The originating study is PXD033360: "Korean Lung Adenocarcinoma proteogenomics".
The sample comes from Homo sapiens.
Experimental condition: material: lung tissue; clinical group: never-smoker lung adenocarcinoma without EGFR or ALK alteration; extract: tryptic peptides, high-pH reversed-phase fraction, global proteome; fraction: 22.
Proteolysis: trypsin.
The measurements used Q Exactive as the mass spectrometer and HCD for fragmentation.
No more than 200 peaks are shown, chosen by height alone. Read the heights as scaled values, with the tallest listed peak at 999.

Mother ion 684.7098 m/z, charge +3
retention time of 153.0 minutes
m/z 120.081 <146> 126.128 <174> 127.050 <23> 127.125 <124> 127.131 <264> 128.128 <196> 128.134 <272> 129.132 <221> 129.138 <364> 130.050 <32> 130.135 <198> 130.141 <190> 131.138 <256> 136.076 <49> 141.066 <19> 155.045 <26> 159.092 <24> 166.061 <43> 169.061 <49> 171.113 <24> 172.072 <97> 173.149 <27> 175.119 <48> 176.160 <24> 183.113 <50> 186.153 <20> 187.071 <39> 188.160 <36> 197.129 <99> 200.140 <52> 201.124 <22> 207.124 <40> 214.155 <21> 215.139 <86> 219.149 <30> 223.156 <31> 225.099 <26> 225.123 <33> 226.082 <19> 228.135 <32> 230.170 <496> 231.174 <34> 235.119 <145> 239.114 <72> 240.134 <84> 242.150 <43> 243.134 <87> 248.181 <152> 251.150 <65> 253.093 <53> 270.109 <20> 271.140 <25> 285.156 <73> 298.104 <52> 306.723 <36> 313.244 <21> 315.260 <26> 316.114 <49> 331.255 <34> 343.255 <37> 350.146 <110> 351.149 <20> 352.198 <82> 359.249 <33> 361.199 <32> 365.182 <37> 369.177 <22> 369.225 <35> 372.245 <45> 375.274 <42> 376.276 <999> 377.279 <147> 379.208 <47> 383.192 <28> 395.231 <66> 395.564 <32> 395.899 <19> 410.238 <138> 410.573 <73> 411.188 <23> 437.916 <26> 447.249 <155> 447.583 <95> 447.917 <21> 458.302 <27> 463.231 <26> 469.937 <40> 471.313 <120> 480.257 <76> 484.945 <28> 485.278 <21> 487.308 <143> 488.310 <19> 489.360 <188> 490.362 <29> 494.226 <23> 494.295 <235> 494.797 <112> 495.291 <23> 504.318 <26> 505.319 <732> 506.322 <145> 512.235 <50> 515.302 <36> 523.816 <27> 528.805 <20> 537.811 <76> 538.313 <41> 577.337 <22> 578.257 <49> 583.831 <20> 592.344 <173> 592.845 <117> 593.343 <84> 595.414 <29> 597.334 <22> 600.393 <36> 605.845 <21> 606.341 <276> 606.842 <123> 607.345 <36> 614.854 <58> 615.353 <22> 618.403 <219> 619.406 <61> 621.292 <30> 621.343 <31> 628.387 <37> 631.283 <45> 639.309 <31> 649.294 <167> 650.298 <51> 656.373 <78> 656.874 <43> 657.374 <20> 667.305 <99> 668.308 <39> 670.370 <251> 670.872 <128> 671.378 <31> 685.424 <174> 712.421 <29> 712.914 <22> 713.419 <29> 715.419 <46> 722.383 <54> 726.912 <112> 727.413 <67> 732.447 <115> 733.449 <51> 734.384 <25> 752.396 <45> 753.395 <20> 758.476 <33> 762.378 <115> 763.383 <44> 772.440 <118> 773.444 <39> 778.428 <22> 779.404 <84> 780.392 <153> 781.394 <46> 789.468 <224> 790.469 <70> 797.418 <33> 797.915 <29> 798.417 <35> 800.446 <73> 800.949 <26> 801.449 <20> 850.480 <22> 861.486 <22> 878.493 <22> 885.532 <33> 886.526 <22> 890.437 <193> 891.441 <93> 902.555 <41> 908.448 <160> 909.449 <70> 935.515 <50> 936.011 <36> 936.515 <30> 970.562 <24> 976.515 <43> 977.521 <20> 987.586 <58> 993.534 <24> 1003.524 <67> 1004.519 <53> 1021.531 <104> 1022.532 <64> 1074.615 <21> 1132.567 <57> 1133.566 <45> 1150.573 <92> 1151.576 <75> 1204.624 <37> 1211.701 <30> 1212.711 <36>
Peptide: EGEITHLQLEIGNLEK[TMT6plex], probability 0.99
Modifications: a TMT 6/10/11-plex tag on K16; Elemental formula: C87[13C]4H151N22[15N]O30; Theoretical neutral mass: 2051.1102 Da; Matched intensity: 59%; Cleavages seen: 12 of 15; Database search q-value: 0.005; Protein: TATA element modulatory factor (TMF1, P82094); Taxon: Homo sapiens; Order not shown by the fragments: E1-G2, I4-H6
Peak identities:
376.276 → y1+
505.319 → y2+
618.403 → y3+
732.447 → y4+
789.468 → y5+
902.555 → y6+
187.071 → b2+
316.114 → b3+
667.305 → b6+
780.392 → b7+
908.448 → b8+
1021.531 → b9+
1150.573 → b10+
359.249 → y1-NH3+
487.308 → y2-H2O+
600.393 → y3-H2O+
715.419 → y4-NH3+
772.440 → y5-NH3+
885.532 → y6-NH3+
169.061 → b2-H2O+
298.104 → b3-H2O+
411.188 → b4-H2O+
512.235 → b5-H2O+
649.294 → b6-H2O+
762.378 → b7-H2O+
890.437 → b8-H2O+
1003.524 → b9-H2O+
1132.567 → b10-H2O+
639.309 → a6+
752.396 → a7+
993.534 → a9+
171.113 → int. IG
172.072 → int. GN
197.129 → int. IT-H2O
200.140 → int. NL-CO
214.155 → int. LQ-CO
215.139 → int. IT
223.156 → int. HL-CO
225.123 → int. EI-H2O
228.135 → int. NL
239.114 → int. TH
242.150 → int. LQ
243.134 → int. EI
251.150 → int. HL
285.156 → int. IGN
352.198 → int. ITH
379.208 → int. HLQ
480.257 → int. THLQ
230.170 → cleaved tag
126.128 → reporter ion
127.125 → reporter ion
127.131 → reporter ion
128.128 → reporter ion
128.134 → reporter ion
129.132 → reporter ion
129.138 → reporter ion
130.135 → reporter ion
130.141 → reporter ion
131.138 → reporter ion
231.174 → cleaved tag iso1
377.279 → y1+ iso1
488.310 → y2-H2O+ iso1
506.322 → y2+ iso1
619.406 → y3+ iso1
650.298 → b6-H2O+ iso1
668.308 → b6+ iso1
733.449 → y4+ iso1
753.395 → a7+ iso1
763.383 → b7-H2O+ iso1
773.444 → y5-NH3+ iso1
781.394 → b7+ iso1
790.469 → y5+ iso1
891.441 → b8-H2O+ iso1
909.449 → b8+ iso1
1004.519 → b9-H2O+ iso1
1022.532 → b9+ iso1
1133.566 → b10-H2O+ iso1
1151.576 → b10+ iso1